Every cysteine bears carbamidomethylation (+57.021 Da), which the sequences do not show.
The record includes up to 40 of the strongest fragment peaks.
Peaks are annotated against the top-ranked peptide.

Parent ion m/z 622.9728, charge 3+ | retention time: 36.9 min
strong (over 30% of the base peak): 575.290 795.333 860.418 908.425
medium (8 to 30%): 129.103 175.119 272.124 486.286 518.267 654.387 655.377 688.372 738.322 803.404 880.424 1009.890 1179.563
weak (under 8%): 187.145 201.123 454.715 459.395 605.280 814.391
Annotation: 175.119 y1, 518.267 y5, 575.290 y6, 688.372 y7, 803.404 y8, 860.418 y9, 738.322 b8, 795.333 b9, 908.425 b10, 454.715 b10++, 880.424 a10, 272.124 internal VGD
Proposed peptide: DGNHSGGLGLVGDIGGTNAR
Confidence: 90%
Modified residues: none; Error: -0.8 ppm; Explained intensity: 81%; Bond coverage: 9 of 19; Neutral mass: 1865.897 Da; Stretches of unproven order: D1-L8, G16-A19

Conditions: Sample organism: Caulobacter vibrioides. Experimental condition: strain: NA1000 derivative; material: cells; extract: anti-FLAG co-immunoprecipitation after formaldehyde crosslinking. Proteolytic enzyme: trypsin. MS2 spectra: HCD, acquired on Q Exactive Plus.